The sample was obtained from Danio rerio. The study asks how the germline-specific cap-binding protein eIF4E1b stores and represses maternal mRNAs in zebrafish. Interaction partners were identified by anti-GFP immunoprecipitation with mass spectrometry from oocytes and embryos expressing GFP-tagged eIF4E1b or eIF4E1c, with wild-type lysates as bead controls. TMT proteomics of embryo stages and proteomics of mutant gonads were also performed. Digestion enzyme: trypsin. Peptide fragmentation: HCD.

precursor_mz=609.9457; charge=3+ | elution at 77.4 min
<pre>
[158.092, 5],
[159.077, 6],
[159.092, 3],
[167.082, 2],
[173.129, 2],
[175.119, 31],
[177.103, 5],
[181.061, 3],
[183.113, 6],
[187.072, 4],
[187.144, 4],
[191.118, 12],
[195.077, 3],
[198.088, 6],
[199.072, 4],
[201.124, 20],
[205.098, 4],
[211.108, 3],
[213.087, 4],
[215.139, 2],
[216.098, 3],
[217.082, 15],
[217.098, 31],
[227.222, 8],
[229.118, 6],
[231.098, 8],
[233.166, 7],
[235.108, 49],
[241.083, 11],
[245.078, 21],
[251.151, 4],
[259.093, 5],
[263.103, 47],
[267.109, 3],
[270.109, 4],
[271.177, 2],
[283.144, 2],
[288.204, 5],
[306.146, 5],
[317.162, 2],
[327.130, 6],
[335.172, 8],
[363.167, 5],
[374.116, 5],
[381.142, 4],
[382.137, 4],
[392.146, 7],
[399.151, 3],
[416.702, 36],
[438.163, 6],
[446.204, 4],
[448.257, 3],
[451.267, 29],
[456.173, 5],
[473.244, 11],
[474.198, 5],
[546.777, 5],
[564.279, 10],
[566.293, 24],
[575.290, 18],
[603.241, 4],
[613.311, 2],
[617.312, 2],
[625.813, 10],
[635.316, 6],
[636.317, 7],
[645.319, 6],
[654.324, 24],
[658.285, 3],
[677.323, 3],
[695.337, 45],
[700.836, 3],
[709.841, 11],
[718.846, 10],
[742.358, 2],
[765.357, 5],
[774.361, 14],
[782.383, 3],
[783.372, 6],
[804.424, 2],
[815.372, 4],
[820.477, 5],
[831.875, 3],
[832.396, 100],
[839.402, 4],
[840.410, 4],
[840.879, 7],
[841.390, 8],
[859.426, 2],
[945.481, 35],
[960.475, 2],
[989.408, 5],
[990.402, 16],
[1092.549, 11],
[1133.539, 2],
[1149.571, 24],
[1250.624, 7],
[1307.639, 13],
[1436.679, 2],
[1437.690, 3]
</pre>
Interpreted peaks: y1-NH3 at 158.092, internal GT at 159.077, y1 at 175.119, internal GF-CO at 177.103, internal EG at 187.072, internal GTG-H2O at 198.088, internal GF at 205.098, internal GTG at 216.098, internal DE-CO at 217.082, internal EE-CO at 231.098, a2 at 235.108, internal EE-H2O at 241.083, internal DE at 245.078, internal IH at 251.151, internal EE at 259.093, b2 at 263.103, internal HE at 267.109, y2-NH3 at 271.177, y2 at 288.204, internal TGF at 306.146, internal GTGF at 363.167, internal HED at 382.137, b3 at 392.146, y6^2+ at 416.702, y3 at 451.267, y7^2+ at 473.244, y8^2+ at 546.777, y4 at 566.293, y9^2+ at 575.290, y10^2+ at 625.813, y11-H2O^2+ at 645.319, y11^2+ at 654.324, y5-H2O at 677.323, y5 at 695.337, y12-H2O^2+ at 709.841, y12^2+ at 718.846, y13-H2O^2+ at 774.361, y13^2+ at 783.372, y6-NH3 at 815.372, y14-H2O^2+ at 831.875, y6 at 832.396, y14^2+ at 840.879, y7 at 945.481, y8 at 1092.549, y9 at 1149.571, y10 at 1250.624, y11 at 1307.639, y12 at 1436.679, y12 13C at 1437.690
Suggested sequence: FDEEGTGFIHEDYLR
Estimated probability: 99%
Competing matches: none in contention
Modified residues: none | Molecular formula: C82H114N20O28 | Theoretical neutral mass: 1826.8111 Da | Precursor mass error: +2.3 ppm | Explained intensity: 72% | Backbone bonds with an ion: 14 of 14 | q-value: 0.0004 | Organism: Danio rerio | Neutral mass: 1826.815 Da | Termini: one end was not made by the enzyme | Residues whose order the peaks leave open: none